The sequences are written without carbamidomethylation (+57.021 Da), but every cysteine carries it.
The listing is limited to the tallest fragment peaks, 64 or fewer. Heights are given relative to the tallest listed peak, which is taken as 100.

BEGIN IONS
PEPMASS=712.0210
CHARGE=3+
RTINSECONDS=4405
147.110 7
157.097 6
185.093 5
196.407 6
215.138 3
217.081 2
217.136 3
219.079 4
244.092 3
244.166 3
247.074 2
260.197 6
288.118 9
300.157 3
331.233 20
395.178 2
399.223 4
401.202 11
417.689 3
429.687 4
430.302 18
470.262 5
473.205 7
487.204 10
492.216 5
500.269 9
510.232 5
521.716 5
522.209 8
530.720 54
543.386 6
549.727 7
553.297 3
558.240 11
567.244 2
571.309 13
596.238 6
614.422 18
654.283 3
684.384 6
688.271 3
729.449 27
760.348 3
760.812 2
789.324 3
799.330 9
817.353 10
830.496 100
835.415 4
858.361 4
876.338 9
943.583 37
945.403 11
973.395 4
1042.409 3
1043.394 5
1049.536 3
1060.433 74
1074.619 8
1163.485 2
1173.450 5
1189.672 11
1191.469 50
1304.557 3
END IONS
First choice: SPSTHGSYQDMITDAIVALK
Certainty: 0.99
Mods: none
Formula: C92H148N24O32S
Precursor mass error: -0.0 ppm
Bonds covered: 15 of 19
Assigned peaks: 157.10 a2 | 185.09 b2 | 215.14 int IT | 217.08 int TD | 219.08 int DM-CO | 244.09 int QD | 247.07 int DM | 260.20 y2 | 288.12 int TDA | 300.16 int DAI | 331.23 y3 | 399.22 int DAIV | 401.20 int ITDA | 430.30 y4 | 473.21 b9++ | 492.22 b5-H2O | 510.23 b5 | 521.72 b10-H2O++ | 522.21 b10-NH3++ | 530.72 b10++ | 543.39 y5 | 567.24 b6 | 596.24 b11++ | 614.42 y6 | 654.28 b7 | 729.45 y7 | 760.81 b14++ | 799.33 b8-H2O | 817.35 b8 | 830.50 y8 | 943.58 y9 | 945.40 b9 | 1042.41 b10-H2O | 1043.39 b10-NH3 | 1060.43 b10 | 1074.62 y10 | 1173.45 b11-H2O | 1191.47 b11 | 1304.56 b12

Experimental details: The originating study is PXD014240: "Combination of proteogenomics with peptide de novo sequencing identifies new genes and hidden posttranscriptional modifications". The origin of the sample is Sordaria macrospora. Conditions of this sample: strain: R19027 (wild type); genotype: wild type; genome: PRJNA391581; material: mycelium; time: 7 days; medium: BMM liquid medium; method: trypsin digestion, pH 8. Enzymatic digestion was performed using trypsin.